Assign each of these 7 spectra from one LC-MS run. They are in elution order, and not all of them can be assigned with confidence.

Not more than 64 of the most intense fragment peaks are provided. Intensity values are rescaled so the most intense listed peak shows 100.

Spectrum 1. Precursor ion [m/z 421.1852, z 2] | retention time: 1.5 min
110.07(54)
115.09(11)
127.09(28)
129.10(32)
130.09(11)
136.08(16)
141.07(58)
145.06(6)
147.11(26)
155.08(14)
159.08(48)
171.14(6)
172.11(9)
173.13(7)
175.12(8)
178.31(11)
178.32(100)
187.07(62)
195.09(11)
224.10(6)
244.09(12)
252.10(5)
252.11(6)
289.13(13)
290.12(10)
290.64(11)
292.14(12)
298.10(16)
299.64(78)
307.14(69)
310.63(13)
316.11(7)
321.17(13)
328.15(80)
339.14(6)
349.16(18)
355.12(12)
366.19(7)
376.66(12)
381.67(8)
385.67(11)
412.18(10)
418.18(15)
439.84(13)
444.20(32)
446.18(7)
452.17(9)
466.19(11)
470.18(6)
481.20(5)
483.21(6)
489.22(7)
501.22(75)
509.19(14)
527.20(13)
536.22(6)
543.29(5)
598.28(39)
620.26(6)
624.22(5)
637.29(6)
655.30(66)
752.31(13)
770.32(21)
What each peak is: 110.07 is imm. H, 127.09 is GP-CO internal, 129.10 is y_1-H2O, 130.09 is y_1-NH3, 147.11 is y_1, 155.08 is GP internal, 159.08 is a_2, 187.07 is b_2, 195.09 is GH internal, 244.09 is b_3, 289.13 is y_2-H2O, 290.12 is y_2-NH3, 292.14 is PGH internal, 298.10 is HC(cam) internal, 299.64 is y_5++, 307.14 is y_2, 328.15 is y_6++, 349.16 is GPGH internal, 355.12 is GHC(cam) internal, 376.66 is y_7-H2O++, 385.67 is y_7++, 412.18 is prec-H2O++, 444.20 is y_3, 452.17 is PGHC(cam) internal, 483.21 is y_4-H2O, 501.22 is y_4, 598.28 is y_5, 655.30 is y_6, 752.31 is y_7-H2O, 770.32 is y_7
Best hit: ADGPGHC(cam)K (firm, 99%)
Modified residues: carbamidomethylation on C7
Elemental formula: C33H52N12O12S
Precursor mass error: +1.2 ppm
Precursor neutral mass: 840.356 Da

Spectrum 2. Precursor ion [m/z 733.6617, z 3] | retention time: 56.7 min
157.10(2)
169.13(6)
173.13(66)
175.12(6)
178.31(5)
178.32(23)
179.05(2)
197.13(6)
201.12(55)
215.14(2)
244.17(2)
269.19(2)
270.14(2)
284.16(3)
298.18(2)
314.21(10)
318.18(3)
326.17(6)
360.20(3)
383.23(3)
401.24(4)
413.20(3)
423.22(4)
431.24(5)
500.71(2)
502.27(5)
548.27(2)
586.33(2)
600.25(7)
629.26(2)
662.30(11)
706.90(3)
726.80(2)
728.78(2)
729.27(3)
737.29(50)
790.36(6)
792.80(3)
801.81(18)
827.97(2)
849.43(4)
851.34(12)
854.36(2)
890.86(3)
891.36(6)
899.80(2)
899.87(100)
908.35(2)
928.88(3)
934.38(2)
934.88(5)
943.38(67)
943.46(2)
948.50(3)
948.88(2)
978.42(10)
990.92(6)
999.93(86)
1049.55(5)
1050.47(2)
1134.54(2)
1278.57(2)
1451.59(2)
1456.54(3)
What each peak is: 169.13 is PV-CO internal, 173.13 is a_2, 175.12 is y_1, 197.13 is PV internal, 201.12 is b_2, 284.16 is SPV internal, 298.18 is LSP internal, 314.21 is b_3, 326.17 is PVE internal, 360.20 is y_3, 383.23 is b_4-H2O, 401.24 is b_4, 413.20 is SPVE internal, 423.22 is PVEP internal, 431.24 is y_4, 502.27 is y_5, 629.26 is y_17+++, 662.30 is y_6, 728.78 is y_13-NH3++, 729.27 is y_13-NH3++ isotope, 737.29 is y_13++, 790.36 is y_7, 792.80 is y_14-H2O++, 801.81 is y_14++, 851.34 is y_15++, 890.86 is y_16-H2O++, 891.36 is y_16-NH3++, 899.87 is y_16++, 934.38 is y_17-H2O++, 934.88 is y_17-NH3++, 943.38 is y_17++, 978.42 is y_9, 990.92 is y_18-H2O++, 999.93 is y_18++, 1278.57 is b_12, 1456.54 is y_13-NH3
Best hit: TVLSPVEPSC(cam)EGMQC(cam)AAGQR + a sodium ion in place of a proton (+21.982 Da) (site open) (good, 90%)
Precursor neutral mass: 2197.963 Da

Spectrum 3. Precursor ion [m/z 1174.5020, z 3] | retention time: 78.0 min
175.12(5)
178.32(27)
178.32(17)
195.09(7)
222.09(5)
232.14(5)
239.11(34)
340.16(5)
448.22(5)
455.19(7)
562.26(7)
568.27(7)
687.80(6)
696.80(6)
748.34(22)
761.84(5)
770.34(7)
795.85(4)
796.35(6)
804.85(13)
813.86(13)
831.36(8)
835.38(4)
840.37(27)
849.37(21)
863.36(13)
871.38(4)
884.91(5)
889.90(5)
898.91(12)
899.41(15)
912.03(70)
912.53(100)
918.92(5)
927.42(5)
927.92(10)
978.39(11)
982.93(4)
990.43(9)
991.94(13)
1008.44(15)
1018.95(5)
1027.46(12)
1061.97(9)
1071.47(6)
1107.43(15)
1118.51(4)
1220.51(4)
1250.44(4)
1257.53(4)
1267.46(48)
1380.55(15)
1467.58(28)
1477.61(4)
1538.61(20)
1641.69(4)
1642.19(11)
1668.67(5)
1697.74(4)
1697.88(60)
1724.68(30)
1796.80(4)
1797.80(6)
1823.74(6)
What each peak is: 175.12 is y_1, 239.11 is b_2, 340.16 is b_3, 448.22 is y_4, 455.19 is b_4, 568.27 is b_5, 687.80 is b_13-H2O++, 696.80 is b_13++, 770.34 is b_14++, 804.85 is b_15-H2O++, 813.86 is b_15++, 840.37 is b_16-H2O++, 849.37 is b_16++, 871.38 is b_8, 889.90 is b_17-H2O++, 898.91 is b_17++, 899.41 is b_17++ isotope, 927.42 is b_18++, 927.92 is b_18++ isotope, 982.93 is b_19-H2O++, 990.43 is b_9-H2O, 991.94 is b_19++, 1008.44 is b_9, 1018.95 is b_20-NH3++, 1027.46 is b_20++, 1061.97 is b_21-H2O++, 1118.51 is b_22-H2O++, 1220.51 is b_11, 1250.44 is y_10-H2O, 1257.53 is y_23++, 1477.61 is y_27++, 1642.19 is y_30++, 1697.74 is b_16, 1796.80 is b_17, 1797.80 is b_17 isotope
Best hit: THTN(deam)ISESHPN(deam)ATFSAVGEASIC(cam)EDDDWSGER (good, 90%)
Modified residues: deamidation on N4, deamidation on N11 and carbamidomethylation on C23
Elemental formula: C145H213N41O60S
Precursor mass error: +6.9 ppm
Precursor neutral mass: 3520.484 Da

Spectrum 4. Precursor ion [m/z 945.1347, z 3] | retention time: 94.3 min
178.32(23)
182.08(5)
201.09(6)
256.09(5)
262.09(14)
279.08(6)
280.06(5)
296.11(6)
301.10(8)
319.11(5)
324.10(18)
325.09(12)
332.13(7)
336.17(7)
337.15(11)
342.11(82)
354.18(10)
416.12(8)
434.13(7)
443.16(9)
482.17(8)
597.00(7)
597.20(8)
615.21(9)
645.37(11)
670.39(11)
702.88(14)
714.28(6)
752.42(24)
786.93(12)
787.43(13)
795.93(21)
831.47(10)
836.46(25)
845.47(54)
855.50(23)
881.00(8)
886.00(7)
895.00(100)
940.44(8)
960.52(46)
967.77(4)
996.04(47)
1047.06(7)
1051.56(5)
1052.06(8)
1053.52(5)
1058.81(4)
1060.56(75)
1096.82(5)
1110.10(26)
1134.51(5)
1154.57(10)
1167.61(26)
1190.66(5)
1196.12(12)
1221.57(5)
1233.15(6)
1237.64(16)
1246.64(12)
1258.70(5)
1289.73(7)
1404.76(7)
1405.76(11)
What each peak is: 182.08 is y_1, 201.09 is AE internal, 262.09 is TC(cam) internal, 301.10 is GTC(cam)-H2O internal, 319.11 is GTC(cam) internal, 324.10 is y_2-H2O, 332.13 is MAE internal, 336.17 is PTH internal, 342.11 is y_2, 434.13 is DGTC(cam) internal, 443.16 is y_3, 482.17 is y_4-H2O, 597.20 is y_5-H2O, 615.21 is y_5, 645.37 is b_12++, 670.39 is b_6, 702.88 is b_13++, 714.28 is y_6, 752.42 is b_14++, 786.93 is b_15-H2O++, 787.43 is b_15-H2O++ isotope, 795.93 is b_15++, 836.46 is b_16-H2O++, 845.47 is b_16++, 855.50 is b_8, 886.00 is b_17-H2O++, 895.00 is b_17++, 960.52 is b_18++, 996.04 is b_19++, 1051.56 is b_20-H2O++, 1052.06 is b_20-NH3++, 1060.56 is b_20++, 1110.10 is b_21++, 1167.61 is b_22++, 1190.66 is b_11, 1196.12 is b_23++, 1237.64 is b_24-H2O++, 1246.64 is b_24++, 1289.73 is b_12, 1404.76 is b_13, 1405.76 is b_13 isotope
Best hit: TIDRLAGKPTHVN(deam)VSVVMAEVDGTC(cam)Y (firm, 99%)
Modified residues: deamidation on N13 and carbamidomethylation on C25
Elemental formula: C121H197N33O41S2
Precursor mass error: +1.3 ppm
Precursor neutral mass: 2832.382 Da

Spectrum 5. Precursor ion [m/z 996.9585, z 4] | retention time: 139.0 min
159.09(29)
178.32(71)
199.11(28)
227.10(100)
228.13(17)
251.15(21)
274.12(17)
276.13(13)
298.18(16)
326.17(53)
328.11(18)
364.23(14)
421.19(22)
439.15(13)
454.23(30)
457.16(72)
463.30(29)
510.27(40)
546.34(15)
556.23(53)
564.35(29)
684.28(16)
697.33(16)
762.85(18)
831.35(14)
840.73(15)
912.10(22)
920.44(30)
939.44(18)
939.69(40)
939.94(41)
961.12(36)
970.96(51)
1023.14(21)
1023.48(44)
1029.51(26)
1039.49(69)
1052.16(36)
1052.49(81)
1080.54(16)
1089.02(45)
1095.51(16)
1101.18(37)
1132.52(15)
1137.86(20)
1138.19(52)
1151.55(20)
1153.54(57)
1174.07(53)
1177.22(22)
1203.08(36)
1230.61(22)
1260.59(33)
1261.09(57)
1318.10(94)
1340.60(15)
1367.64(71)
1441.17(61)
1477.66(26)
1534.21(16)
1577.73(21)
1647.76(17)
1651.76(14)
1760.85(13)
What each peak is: 159.09 is imm. W, 199.11 is PE-CO internal, 227.10 is PE internal, 228.13 is VQ internal, 274.12 is SW internal, 276.13 is QF internal, 326.17 is PEV internal, 328.11 is b_3, 421.19 is FSW internal, 439.15 is b_4-H2O, 454.23 is PEVQ internal, 457.16 is b_4, 510.27 is y_4, 556.23 is b_5, 684.28 is b_6, 697.33 is y_11-H2O++, 831.35 is b_7, 840.73 is y_21+++, 912.10 is y_23+++, 920.44 is y_15++, 939.44 is y_31++++, 939.69 is y_31++++ isotope, 939.94 is y_31++++ 2nd isotope, 961.12 is y_24+++, 970.96 is y_16++, 1023.14 is y_25+++, 1023.48 is y_25+++ isotope, 1039.49 is y_17++, 1052.16 is y_26+++, 1052.49 is y_26+++ isotope, 1089.02 is y_18++, 1101.18 is y_27+++, 1153.54 is y_19++, 1203.08 is y_20++, 1260.59 is y_21++, 1261.09 is y_21++ isotope, 1318.10 is y_22++, 1367.64 is y_23++, 1441.17 is y_24++, 1534.21 is y_25++, 1577.73 is y_26++
Best hit: DDPEVQFSWFVDDVEVHTAQTQPREEQFN(deam)STFR (fair, 70%); DDPEVQFSWFVDDVEVHTAQTQPREEQ(deam)FNSTFR (speculative, 10%); DDPEVQFSWFVDDVEVHTAQTQ(deam)PREEQFNSTFR (speculative, 10%); DDPEVQFSWFVDDVEVHTAQ(deam)TQPREEQFNSTFR (speculative, 5%)
The peaks do not settle the modification site.
Precursor neutral mass: 3983.805 Da

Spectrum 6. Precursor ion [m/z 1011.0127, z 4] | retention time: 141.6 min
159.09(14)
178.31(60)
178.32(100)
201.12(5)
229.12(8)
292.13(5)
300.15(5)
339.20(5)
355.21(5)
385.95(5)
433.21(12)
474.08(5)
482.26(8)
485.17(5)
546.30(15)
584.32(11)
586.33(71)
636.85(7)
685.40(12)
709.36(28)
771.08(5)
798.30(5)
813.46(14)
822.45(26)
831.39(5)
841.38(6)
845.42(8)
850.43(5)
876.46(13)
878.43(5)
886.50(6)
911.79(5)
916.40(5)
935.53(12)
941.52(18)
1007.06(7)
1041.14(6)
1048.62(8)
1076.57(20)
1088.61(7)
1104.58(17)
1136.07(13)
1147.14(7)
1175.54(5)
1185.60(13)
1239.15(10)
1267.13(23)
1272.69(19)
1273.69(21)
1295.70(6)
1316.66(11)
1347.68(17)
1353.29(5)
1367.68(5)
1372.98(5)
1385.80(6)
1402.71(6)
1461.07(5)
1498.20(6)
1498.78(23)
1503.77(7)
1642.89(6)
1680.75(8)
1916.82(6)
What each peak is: 159.09 is imm. W, 339.20 is PQL internal, 433.21 is y_4, 546.30 is y_5, 709.36 is y_6, 822.45 is y_7, 831.39 is b_15-H2O++, 935.53 is y_8, 941.52 is y_17-H2O++, 1007.06 is y_18++, 1048.62 is y_9, 1088.61 is y_19++, 1239.15 is y_21++, 1295.70 is y_22++, 1347.68 is prec+++, 1642.89 is y_15
Best hit: SSQSLLHSNGYNYLDWYLQ(deam)KPGQSPQLLIYLGSNR (speculative, 30%); SSQSLLHSN(deam)GYNYLDWYLQKPGQSPQLLIYLGSNR (speculative, 20%); SSQSLLHSNGYNYLDWYLQKPGQ(deam)SPQLLIYLGSNR (speculative, 20%); SSQSLLHSNGYNYLDWYLQKPGQSPQ(deam)LLIYLGSNR (speculative, 15%); none of these (speculative, 15%)
The peaks do not settle the modification site.
Precursor neutral mass: 4040.022 Da

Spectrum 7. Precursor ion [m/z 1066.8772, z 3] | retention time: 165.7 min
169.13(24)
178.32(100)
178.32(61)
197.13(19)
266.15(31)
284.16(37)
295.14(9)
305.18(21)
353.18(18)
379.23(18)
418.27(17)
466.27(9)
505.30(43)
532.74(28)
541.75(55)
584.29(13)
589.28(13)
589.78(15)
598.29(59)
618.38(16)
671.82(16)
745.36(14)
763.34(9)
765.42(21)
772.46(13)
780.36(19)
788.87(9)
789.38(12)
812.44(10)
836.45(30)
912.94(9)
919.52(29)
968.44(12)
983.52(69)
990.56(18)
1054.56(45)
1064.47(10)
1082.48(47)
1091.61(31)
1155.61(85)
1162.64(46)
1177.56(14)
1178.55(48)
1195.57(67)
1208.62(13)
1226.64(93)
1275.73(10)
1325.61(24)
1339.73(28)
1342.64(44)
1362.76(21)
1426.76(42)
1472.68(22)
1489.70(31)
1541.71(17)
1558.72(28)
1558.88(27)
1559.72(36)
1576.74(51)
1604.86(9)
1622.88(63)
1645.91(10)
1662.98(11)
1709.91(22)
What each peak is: 169.13 is PV-CO internal, 197.13 is PV internal, 266.15 is SPV-H2O internal, 284.16 is SPV internal, 295.14 is FF internal, 305.18 is y_3, 418.27 is y_4, 505.30 is y_5, 532.74 is b_10-H2O++, 541.75 is b_10++, 589.28 is b_11-H2O++, 589.78 is b_11-NH3++, 598.29 is b_11++, 618.38 is y_6, 671.82 is b_12++, 745.36 is b_13++, 763.34 is b_7-NH3, 765.42 is y_7, 772.46 is y_8-CH4SO, 780.36 is b_7, 788.87 is b_14++, 789.38 is b_14++ isotope, 836.45 is y_8, 919.52 is y_9-CH4SO, 968.44 is b_9, 983.52 is y_9, 990.56 is y_10-CH4SO, 1054.56 is y_10, 1064.47 is b_10-H2O, 1082.48 is b_10, 1091.61 is y_11-CH4SO, 1155.61 is y_11, 1162.64 is y_12-CH4SO, 1177.56 is b_11-H2O, 1178.55 is b_11-NH3, 1195.57 is b_11, 1208.62 is y_12-H2O, 1226.64 is y_12, 1275.73 is y_13-CH4SO, 1325.61 is b_12-NH3, 1339.73 is y_13, 1342.64 is b_12, 1362.76 is y_14-CH4SO, 1426.76 is y_14, 1472.68 is b_13-NH3, 1489.70 is b_13, 1558.72 is b_14-H2O, 1558.88 is y_16-CH4SO, 1559.72 is b_14-NH3, 1576.74 is b_14, 1604.86 is y_16-H2O, 1622.88 is y_16, 1645.91 is y_17-CH4SO, 1709.91 is y_17
Best hit: QLAHQSN(deam)STNIFFSPVSIATAFAM(ox)LSLGTK (fair, 70%); QLAHQ(deam)SNSTNIFFSPVSIATAFAM(ox)LSLGTK (speculative, 20%)
The peaks do not settle the modification site.
Precursor neutral mass: 3197.610 Da

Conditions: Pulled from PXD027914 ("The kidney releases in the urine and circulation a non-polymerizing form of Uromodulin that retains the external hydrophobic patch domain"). Sampled organism(s): Homo sapiens. Recorded for this sample: method: Orbitrap Fusion Lumos, trypsin digest, EThcD. The digesting enzyme was trypsin. Fragmentation used: HCD.